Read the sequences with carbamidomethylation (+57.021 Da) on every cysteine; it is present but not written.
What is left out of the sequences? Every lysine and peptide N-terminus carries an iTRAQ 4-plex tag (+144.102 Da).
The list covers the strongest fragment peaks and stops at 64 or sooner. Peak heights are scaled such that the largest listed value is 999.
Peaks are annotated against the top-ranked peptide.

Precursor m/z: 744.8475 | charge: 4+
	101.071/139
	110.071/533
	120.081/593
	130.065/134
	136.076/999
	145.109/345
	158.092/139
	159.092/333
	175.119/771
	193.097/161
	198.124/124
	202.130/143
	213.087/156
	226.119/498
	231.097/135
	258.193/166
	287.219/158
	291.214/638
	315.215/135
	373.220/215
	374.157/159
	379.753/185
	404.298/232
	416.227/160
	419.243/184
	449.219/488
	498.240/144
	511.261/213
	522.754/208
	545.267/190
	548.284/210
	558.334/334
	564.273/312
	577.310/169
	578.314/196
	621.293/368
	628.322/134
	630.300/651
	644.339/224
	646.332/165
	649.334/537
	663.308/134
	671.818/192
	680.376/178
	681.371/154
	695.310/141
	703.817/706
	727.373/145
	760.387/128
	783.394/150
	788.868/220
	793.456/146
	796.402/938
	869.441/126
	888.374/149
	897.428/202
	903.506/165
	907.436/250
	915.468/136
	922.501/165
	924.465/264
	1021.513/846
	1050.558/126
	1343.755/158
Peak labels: 101.071 imm Q; 110.071 imm H; 120.081 imm F; 136.076 imm Y; 145.109 cleaved tag; 158.092 y1-NH3+; 159.092 imm W; 175.119 y1+; 198.124 internal PQ-CO; 213.087 internal DP; 226.119 internal PQ; 231.097 internal TE; 258.193 b1+; 373.220 b2+; 419.243 y3+; 449.219 b6++; 511.261 y8++; 522.754 b7++; 548.284 y4+; 564.273 b8-H2O++; 621.293 b9-H2O++; 628.322 b4-H2O+; 630.300 b9++; 646.332 b4+; 649.334 y5+; 695.310 b10-NH3++; 703.817 b10++; 783.394 b5+; 788.868 b12++; 796.402 y6+; 869.441 a6+; 897.428 b6+; 907.436 y7-NH3+; 924.465 y7+; 1021.513 y8+
Proposed sequence: LDWSHNFTNM(+15.99)LGYTDPQFTELMR
P(correct): 99%
Other contenders: -
Modified residues: oxidation on M10
Chemical formula: C130[13C]3H194N33[15N]O40S2
Mass error: -3.2 ppm
Intensity explained: 70%
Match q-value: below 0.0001
Residues the ladder does not order: W3-S4, T8-N9, L11-G12, Y13-D15, L21-M22

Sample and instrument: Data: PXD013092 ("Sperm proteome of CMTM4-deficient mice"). Derived from Mus musculus. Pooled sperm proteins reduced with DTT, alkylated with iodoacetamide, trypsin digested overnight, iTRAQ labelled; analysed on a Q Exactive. The sample: material: sperm; itraq mix: Cmtm4 knockout and wild type. The proteins had been digested by trypsin. Spectra from Q Exactive.